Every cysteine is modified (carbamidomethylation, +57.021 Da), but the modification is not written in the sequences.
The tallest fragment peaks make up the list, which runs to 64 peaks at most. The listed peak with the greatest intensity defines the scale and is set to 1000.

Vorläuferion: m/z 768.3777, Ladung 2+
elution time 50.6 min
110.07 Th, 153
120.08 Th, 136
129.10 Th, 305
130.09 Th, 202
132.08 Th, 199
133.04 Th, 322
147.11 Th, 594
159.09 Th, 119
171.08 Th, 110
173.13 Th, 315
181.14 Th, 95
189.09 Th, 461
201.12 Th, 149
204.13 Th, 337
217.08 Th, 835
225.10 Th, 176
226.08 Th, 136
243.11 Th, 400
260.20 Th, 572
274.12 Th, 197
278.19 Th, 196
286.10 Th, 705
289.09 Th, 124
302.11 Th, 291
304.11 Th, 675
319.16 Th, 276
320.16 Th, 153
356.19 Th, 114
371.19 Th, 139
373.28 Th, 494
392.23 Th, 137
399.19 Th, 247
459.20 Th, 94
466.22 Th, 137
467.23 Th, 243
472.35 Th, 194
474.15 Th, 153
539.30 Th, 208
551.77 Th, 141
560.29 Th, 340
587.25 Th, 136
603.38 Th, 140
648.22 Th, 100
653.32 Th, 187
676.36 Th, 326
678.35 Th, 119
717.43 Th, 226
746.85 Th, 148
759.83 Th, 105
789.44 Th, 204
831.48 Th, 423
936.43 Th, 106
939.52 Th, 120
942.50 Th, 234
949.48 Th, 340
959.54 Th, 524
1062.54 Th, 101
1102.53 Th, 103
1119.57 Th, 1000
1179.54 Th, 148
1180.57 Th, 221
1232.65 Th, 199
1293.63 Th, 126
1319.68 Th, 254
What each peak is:
| m/z | ion |
|---|---|
| 147.11 | y1 +K |
| 260.20 | y2 +L |
| 373.28 | y3 +I |
| 472.35 | y4 +V |
| 603.38 | y5 +M |
| 717.43 | y6 +N |
| 831.48 | y7 +N |
| 959.54 | y8 +Q |
| 1119.57 | y9 +C |
| 560.29 | y9^2 |
| 1232.65 | y10 +L |
| 1319.68 | y11 +S |
| 217.08 | b2 +SE |
| 304.11 | b3 +S |
| 129.10 | y1-18 |
| 130.09 | y1-17 |
| 551.77 | y9-17^2 |
| 286.10 | b3-18 |
| 399.19 | b4-18 |
| 189.09 | a2 |
| 173.13 | internal SL-28 |
| 201.12 | internal SL |
| 243.11 | internal QN |
| 289.09 | internal CQ |
| 459.20 | internal NNMV |
| 133.04 | immonium C(cam) |
Match: SESLCQNNMVILK (confidence 99%)
Modifications: only the fixed ones | Molecular formula: C63H110N18O22S2 | Theoretical neutral mass: 1534.7483 Da | Bond coverage: 11 of 12 | Organism: Homo sapiens | Order taken from the database: S1-E2

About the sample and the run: The material is from Homo sapiens. Experimental condition: strain: HCA2-hTert; material: primary fibroblasts; genotype: wild type; treatment: heavy SILAC labeling (13C6 Arg, 13C6 Lys); time: 4 days of labeling; medium: SILAC MEM with 15% dialyzed FBS; setting: confluent quiescent culture; fraction: 4. Fragmentation | HCD.